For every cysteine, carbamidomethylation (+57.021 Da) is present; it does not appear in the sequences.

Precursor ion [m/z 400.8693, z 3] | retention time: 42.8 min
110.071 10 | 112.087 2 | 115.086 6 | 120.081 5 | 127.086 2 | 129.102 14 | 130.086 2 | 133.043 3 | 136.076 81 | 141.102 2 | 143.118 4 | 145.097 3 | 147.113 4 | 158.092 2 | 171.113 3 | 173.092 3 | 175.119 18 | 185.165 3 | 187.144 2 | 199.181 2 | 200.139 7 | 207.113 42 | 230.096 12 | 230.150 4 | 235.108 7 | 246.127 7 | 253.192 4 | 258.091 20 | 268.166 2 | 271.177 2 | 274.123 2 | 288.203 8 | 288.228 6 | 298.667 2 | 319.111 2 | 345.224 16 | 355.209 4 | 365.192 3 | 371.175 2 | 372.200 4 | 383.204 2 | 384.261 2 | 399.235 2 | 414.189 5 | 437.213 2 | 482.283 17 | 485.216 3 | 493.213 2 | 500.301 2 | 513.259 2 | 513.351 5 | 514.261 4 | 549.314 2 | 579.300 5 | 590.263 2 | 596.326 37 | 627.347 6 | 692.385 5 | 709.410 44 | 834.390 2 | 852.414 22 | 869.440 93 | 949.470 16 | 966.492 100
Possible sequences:
* YAPCINHGIR: 99%
Chemical formula: C52H81N17O14S | Theoretical neutral mass: 1199.5870 Da | Precursor mass error: -0.7 ppm | Matched intensity: 83% | Neutral mass: 1199.586 Da | Peptide ends: one end was not made by the enzyme
Annotation: 110.071 = immonium H, 112.087 = immonium R-17, 133.043 = immonium C(cam), 136.076 = immonium Y, 143.118 = int GI-28, 158.092 = y1-17, 171.113 = int GI, 175.119 = y1, 207.113 = a2, 230.096 = int PC-28, 235.108 = b2, 246.127 = int CI-28, 258.091 = int PC, 271.177 = y2-17, 274.123 = int CI, 288.203 = y2, 298.667 = y5^2, 345.224 = y3, 355.209 = y6^2, 365.192 = int INH, 371.175 = int PCI, 482.283 = y4, 485.216 = int PCIN, 579.300 = y5-17, 596.326 = y5, 692.385 = y6-17, 709.410 = y6, 852.414 = y7-17, 869.440 = y7, 949.470 = y8-17, 966.492 = y8

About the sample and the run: The proteins underwent trypsin digestion. Note that the instrument was Orbitrap Exploris 480.